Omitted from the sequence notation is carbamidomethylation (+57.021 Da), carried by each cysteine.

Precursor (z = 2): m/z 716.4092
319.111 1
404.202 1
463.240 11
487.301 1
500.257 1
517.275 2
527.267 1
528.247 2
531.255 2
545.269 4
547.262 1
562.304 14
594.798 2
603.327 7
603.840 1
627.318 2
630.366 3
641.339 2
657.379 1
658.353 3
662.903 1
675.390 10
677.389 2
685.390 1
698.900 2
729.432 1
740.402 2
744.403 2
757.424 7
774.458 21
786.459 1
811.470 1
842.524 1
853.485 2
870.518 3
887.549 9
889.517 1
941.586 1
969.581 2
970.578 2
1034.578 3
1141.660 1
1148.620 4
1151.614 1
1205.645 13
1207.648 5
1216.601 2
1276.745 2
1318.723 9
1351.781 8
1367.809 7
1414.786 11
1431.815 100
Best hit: LLGNM(ox)IVIVLGHH
Reliability: 99%
Molecular formula: C65H110N18O16S
Backbone bonds with an ion: 10 of 12
Neutral mass: 1430.804 Da
Peptide ends: one end was not made by the enzyme
Residues the ladder does not order: L10-H12
Ions assigned:
ion	m/z
y4	463.24
a5	517.28
b5-18	527.27
b5-17	528.25
b5	545.27
y5	562.30
y11(2+)	603.33
b12-17(2+)	630.37
b6-17	641.34
b6	658.35
y6	675.39
a7	729.43
b7-17	740.40
b7	757.42
y7	774.46
b8-17	853.49
b8	870.52
y8	887.55
a9	941.59
b9	969.58
y9-64	970.58
y9	1034.58
y10	1148.62
y11	1205.65
b12	1276.75
y12	1318.72
precursor	1431.82

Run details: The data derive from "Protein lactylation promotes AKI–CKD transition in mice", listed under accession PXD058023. Taxonomy: Mus musculus. Sample details: material: kidney. The protease here was trypsin. For these measurements the instrument was timsTOF Pro. These are deconvoluted peaks, so an ion of higher charge, the precursor included, can appear at its 1+ m/z.